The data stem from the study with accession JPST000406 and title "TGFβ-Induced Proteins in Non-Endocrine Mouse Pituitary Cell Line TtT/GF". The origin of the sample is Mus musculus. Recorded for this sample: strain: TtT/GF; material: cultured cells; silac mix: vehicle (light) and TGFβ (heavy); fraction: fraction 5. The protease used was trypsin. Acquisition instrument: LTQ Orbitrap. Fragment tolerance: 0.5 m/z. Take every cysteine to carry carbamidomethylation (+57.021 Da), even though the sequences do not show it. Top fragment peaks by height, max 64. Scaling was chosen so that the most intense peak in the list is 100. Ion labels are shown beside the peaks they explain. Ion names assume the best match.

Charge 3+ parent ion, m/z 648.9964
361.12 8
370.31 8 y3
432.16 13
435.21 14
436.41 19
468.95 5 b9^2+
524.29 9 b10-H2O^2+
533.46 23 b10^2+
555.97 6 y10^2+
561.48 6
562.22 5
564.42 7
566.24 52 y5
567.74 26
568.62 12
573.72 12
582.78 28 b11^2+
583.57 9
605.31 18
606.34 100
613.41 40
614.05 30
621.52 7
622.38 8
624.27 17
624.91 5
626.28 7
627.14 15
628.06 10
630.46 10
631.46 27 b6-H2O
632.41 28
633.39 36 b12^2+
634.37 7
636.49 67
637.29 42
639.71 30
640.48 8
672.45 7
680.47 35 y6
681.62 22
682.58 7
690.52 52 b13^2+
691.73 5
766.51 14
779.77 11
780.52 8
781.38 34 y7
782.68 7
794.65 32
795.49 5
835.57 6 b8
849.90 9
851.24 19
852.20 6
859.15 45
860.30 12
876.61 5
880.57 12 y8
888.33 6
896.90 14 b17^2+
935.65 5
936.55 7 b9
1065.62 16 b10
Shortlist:
* VGIEHIGETEVTNPVGCK[+6.0201] - near certain
Elemental formula: C76[13C]6H135N23O29S; Theoretical neutral mass: 1943.9718 Da; Error: -2.3 ppm; Share of listed intensity explained: 31%; Bond coverage: 8 of 17; Taxon: Mus musculus